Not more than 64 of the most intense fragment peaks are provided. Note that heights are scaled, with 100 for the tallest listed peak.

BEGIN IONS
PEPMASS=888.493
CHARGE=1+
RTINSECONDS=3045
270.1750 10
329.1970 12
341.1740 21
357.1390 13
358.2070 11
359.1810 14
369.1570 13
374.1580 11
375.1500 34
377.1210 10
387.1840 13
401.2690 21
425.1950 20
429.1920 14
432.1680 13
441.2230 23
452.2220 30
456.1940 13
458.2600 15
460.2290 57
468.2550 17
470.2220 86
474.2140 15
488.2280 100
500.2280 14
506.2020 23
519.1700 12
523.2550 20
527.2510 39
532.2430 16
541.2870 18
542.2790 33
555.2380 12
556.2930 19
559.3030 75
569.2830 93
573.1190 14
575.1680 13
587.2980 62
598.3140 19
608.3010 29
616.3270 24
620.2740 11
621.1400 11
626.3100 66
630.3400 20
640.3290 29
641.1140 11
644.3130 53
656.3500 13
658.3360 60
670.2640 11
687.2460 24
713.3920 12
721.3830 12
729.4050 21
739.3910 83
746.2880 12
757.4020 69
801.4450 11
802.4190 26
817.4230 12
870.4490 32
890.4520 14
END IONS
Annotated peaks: 270.1750 -> internal-GLV; 357.1390 -> b4-H2O; 375.1500 -> b4; 387.1840 -> internal-ESGL; 401.2690 -> y4; 460.2290 -> a5; 470.2220 -> b5-H2O; 488.2280 -> b5; 559.3030 -> a6; 569.2830 -> b6-H2O; 587.2980 -> b6; 616.3270 -> a7; 626.3100 -> b7-H2O; 644.3130 -> b7; 729.4050 -> a8; 739.3910 -> b8-H2O; 757.4020 -> b8
Likeliest peptide: TESGLVGLL [0.80]; alternatively GLSETVGIL [0.15]
More than one peptide fits the precursor and some of the fragments.
Neutral mass: 887.486 Da

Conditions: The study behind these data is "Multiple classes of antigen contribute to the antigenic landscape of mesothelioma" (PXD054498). The sample originates from Homo sapiens. Experimental condition: material: pleural effusion cells; clinical group: epithelioid malignant pleural mesothelioma; extract: HLA class I peptides (W6/32 immunoprecipitation). These peptides were analyzed without prior protease digestion. Instrument used: Bruker Daltonics timsTOF series.